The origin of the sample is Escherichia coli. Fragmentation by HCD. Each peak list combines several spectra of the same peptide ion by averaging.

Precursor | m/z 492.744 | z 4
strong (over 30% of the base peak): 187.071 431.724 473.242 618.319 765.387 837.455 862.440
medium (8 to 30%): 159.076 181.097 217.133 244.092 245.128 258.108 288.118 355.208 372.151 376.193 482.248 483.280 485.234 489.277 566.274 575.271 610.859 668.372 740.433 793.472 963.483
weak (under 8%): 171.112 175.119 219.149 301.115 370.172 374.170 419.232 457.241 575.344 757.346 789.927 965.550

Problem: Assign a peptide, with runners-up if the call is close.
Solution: PLFDM[Oxidation]AKGETPFEINSR
Match probability: 0.99

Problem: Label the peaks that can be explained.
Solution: GE-28 internal at 159.076; y1 at 175.119; GE internal at 187.071; PF-28 internal at 217.133; PF internal at 245.128; GET internal at 288.118; PFE internal at 374.170; y3 at 376.193; y7^2+ at 431.724; b4 at 473.242; y8^2+ at 482.248; y4 at 489.277; y10-18^2+ at 566.274; y5 at 618.319; y6 at 765.387; y7 at 862.440; y8 at 963.483

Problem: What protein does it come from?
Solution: Protein YdgA (ydgA, P77804), residues 130 to 146.

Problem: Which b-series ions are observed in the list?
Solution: b4.